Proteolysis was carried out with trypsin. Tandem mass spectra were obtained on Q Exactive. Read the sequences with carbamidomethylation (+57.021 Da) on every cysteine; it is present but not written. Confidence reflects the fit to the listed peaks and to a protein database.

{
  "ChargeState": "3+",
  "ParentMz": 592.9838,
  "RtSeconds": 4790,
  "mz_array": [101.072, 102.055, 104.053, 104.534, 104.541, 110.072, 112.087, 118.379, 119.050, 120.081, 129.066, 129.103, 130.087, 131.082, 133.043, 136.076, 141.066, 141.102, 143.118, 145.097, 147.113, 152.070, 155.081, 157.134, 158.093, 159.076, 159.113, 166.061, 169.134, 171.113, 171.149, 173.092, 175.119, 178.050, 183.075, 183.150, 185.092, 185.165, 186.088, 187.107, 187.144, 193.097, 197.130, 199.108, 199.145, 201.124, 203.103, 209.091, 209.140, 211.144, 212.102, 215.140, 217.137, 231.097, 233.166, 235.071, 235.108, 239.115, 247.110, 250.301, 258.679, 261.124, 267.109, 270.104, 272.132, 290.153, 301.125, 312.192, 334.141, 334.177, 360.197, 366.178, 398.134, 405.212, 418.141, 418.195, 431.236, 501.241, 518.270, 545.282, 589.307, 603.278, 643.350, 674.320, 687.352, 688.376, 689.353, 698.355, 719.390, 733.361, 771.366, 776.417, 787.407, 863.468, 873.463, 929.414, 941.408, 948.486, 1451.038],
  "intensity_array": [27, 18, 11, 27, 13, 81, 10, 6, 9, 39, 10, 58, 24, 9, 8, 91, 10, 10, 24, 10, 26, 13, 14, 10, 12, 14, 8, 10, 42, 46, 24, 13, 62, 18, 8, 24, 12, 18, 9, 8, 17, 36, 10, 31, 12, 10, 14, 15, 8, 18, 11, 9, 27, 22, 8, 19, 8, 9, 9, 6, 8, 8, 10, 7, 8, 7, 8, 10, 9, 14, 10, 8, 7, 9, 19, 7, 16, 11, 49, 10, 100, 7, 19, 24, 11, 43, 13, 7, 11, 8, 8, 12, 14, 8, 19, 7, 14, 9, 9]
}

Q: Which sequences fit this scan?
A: TPLVVHEQNAVAGTANR
Est. probability: 99%

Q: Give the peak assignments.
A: y1 = 175.119; y3 = 360.197; y5 = 518.270; y6 = 589.307; y7 = 688.376; y9 = 873.463; b2 = 199.108; b3 = 312.192; b10++ = 545.282; y1-NH3 = 158.093; y2-NH3 = 272.132; y5-NH3 = 501.241; a2 = 171.113; int(VHE) = 366.178; Q immonium = 101.072; E immonium = 102.055; H immonium = 110.072; R-NH3 immonium = 112.087

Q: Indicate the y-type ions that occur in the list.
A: y1, y3, y5, y6, y7 and y9.